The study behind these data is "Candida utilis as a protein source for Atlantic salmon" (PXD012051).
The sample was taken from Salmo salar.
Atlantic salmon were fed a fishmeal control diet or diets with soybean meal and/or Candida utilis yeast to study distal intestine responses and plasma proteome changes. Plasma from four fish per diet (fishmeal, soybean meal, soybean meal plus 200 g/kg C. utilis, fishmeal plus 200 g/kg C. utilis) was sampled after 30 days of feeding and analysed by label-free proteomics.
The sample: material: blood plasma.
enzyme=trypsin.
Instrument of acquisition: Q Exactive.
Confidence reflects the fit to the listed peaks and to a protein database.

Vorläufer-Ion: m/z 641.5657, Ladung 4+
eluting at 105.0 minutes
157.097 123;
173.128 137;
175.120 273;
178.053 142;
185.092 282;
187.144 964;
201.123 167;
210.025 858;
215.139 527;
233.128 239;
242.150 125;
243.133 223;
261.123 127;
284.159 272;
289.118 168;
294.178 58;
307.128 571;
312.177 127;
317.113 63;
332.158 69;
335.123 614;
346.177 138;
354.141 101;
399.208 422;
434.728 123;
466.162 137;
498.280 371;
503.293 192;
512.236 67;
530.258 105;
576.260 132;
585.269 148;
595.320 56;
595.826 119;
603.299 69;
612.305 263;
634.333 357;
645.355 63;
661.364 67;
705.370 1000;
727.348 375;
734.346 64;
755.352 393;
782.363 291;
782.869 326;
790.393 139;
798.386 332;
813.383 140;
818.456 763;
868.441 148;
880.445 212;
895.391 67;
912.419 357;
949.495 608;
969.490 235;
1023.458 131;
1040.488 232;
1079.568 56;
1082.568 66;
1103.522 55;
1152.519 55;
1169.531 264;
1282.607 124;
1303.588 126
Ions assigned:
175.120,y1
312.177,y2
399.208,y3
498.280,y4
727.348,y6
798.386,y7
912.419,y8
1040.488,y9
1169.531,y10
585.269,y10++
1282.607,y11
895.391,y8-NH3
1023.458,y9-NH3
512.236,y9-NH3++
576.260,y10-H2O++
185.092,b2-H2O
284.159,b3-H2O
661.364,b6-H2O
790.393,b7-H2O
346.177,internal TML
Possible sequences:
1) TTVYTLELQTMLEQNANDVSHR | 90%
Modifications: none
Calculated monoisotopic mass: 2562.2384 Da
Intensity explained: 28%
Cleavages seen: 10 of 21
Taxon: Salmo salar
Residues the ladder does not order: T1-M11, N17-D18